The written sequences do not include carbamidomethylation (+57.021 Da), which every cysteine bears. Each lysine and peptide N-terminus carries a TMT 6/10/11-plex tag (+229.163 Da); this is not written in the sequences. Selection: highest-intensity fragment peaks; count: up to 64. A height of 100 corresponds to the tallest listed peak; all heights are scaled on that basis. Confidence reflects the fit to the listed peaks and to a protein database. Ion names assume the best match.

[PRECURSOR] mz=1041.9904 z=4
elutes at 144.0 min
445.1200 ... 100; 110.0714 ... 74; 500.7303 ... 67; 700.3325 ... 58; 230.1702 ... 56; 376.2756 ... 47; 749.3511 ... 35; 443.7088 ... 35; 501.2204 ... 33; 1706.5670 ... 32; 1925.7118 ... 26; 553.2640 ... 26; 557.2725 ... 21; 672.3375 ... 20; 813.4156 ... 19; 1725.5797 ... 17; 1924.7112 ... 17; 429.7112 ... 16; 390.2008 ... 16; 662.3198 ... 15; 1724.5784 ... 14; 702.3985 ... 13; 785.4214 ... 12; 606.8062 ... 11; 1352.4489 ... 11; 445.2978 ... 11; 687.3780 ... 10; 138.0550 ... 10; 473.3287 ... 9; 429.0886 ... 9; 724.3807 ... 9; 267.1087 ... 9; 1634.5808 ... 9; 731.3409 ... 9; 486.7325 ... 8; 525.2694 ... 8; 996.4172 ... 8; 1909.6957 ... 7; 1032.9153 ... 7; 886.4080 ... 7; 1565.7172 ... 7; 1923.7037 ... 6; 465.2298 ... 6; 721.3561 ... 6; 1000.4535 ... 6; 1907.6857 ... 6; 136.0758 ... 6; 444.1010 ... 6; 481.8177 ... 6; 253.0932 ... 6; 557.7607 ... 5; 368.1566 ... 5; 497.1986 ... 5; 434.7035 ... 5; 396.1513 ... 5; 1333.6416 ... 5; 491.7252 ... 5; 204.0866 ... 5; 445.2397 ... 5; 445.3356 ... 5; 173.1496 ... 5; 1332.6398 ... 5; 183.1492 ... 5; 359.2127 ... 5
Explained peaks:
687.3780 y6
1565.7172 y13
359.2127 b1 +E
662.3198 b4 +SSE
749.3511 b5 +S
886.4080 b6 +H
443.7088 b6^2
1000.4535 b7 +N
500.7303 b7^2
557.2725 b8^2 +I
606.8062 b9^2 +V
731.3409 b5-H2O
434.7035 b6-H2O^2
491.7252 b7-H2O^2
721.3561 a5
368.1566 internal TEH
396.1513 internal EHE
497.1986 internal TEHE
110.0714 imm H
136.0758 imm Y
230.1702 tag ion
Proposed sequence: ESSESHNIVITEHEVAQDDHLTQQYNEDRNPIST
Estimated probability: 90%
Mods: only the fixed ones
Formula: C171[13C]4H271N50[15N]O67
Intensity explained: 38%
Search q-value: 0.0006
Protein: Semenogelin-2 (SEMG2, Q02383)
Protein positions: 549-582
Taxon: Homo sapiens
Observed mass: 4163.932 Da
Peptide ends: one end was not made by the enzyme
Order not fixed by the main ion series: S2-E4, I10-L21, T22-D28, R29-T34

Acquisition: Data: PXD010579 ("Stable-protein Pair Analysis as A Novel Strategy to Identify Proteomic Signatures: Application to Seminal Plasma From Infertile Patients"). Species sampled: Homo sapiens. Sample conditions: material: seminal plasma. Digestion of the proteins employed trypsin. MS2 spectra: HCD, acquired on LTQ Orbitrap Velos.